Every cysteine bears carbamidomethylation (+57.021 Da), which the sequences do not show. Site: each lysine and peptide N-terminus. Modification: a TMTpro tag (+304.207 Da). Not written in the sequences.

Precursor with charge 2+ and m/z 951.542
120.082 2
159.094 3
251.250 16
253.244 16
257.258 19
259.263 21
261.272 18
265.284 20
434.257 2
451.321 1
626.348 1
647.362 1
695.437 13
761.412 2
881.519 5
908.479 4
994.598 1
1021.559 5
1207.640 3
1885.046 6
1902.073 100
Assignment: EVNNFLWPFK
Certainty: near certain, 99%
Mods: only the fixed ones
Molecular formula: C80[13C]14H138N16[15N]4O21
Bond coverage: 7 of 9
Stretches of unproven order: V2-N3, P8-F9
Interpreted peaks: {"1902.073": "parent", "695.437": "y3", "881.519": "y4", "1021.559": "b6", "908.479": "b5", "1207.640": "b7", "159.094": "immonium W", "761.412": "b4", "120.082": "immonium F", "434.257": "b1", "994.598": "y5", "451.321": "y1", "647.362": "b3"}

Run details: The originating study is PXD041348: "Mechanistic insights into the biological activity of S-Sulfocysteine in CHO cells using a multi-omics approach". The sample was sourced from Cricetulus griseus. The sample: run type: fraction series; strain: CHO-K1 GS; material: cells; extract: tryptic peptides, high pH reversed-phase fraction; fraction: fraction 4. The proteins were cleaved with trypsin. Measurements were performed with timsTOF Pro as the instrument.